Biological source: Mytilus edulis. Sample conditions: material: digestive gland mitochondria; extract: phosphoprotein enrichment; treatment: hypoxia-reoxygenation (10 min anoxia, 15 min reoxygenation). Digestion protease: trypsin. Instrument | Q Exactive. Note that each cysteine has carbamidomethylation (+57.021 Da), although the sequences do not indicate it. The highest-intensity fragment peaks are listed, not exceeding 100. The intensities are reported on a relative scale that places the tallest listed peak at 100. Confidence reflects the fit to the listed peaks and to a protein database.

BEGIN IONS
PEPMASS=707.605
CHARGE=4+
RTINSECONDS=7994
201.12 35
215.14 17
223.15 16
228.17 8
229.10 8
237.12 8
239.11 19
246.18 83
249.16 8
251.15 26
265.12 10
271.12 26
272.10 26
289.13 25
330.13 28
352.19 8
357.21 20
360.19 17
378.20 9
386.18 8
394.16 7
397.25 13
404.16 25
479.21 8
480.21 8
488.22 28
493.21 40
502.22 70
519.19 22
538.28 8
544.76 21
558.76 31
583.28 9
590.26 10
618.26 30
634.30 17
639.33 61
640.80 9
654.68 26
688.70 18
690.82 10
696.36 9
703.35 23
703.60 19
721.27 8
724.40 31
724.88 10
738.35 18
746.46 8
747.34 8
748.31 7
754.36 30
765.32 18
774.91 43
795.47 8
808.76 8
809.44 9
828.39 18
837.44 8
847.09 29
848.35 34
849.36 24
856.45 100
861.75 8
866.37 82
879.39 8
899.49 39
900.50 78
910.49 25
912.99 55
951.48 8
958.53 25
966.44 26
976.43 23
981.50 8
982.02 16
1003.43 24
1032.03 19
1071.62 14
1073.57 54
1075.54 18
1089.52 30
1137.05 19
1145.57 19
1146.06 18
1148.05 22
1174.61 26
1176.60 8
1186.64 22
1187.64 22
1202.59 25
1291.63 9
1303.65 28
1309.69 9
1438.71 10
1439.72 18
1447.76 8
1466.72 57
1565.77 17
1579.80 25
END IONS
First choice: CKDDVFTHLYTLIVRPDN[Deamidated]TYEVK [0.99]
PTMs: deamidation on N18 | Observed mass: 2826.391 Da | Order taken from the database: C1-K2, L12-R15, P16-D17, Y20-E21, V22-K23
Matched peaks: y_14²⁺ = 856.45, y_2 = 246.18, b_7 = 866.37, b_8²⁺ = 502.22, y_5 = 639.33, y_15²⁺ = 912.99, y_13²⁺ = 774.91, b_8-H2O²⁺ = 493.21, y_12²⁺ = 724.40, b_9²⁺ = 558.76, b_5 = 618.26, y_6 = 754.36, y_21³⁺ = 847.09, internal DDV = 330.13, b_2-H2O = 271.12, y_16³⁺ = 654.68, internal HL = 251.15, b_2-NH3 = 272.10, y_8 = 966.44, b_3 = 404.16, b_2 = 289.13, b_8 = 1003.43, parent-NH3⁴⁺ = 703.35, b_4 = 519.19, y_3-H2O = 357.21, internal TH = 239.11, parent-NH3⁴⁺ iso1 = 703.60, b_19²⁺ = 1145.57, y_17²⁺ = 1032.03, b_19-NH3²⁺ = 1137.05, b_12-H2O²⁺ = 738.35, b_6 = 765.32, internal LYT-H2O = 360.19, internal TL = 215.14, internal HL-CO = 223.15, a_5 = 590.26, b_11²⁺ = 690.82, internal YT = 265.12, internal LYT = 378.20, internal FTH = 386.18, internal PDN[Deamidated]TYE = 721.27, internal YT-CO = 237.12, y_2-H2O = 228.17, internal THL = 352.19, y_4 = 538.28, y_20³⁺ = 808.76, internal TYE = 394.16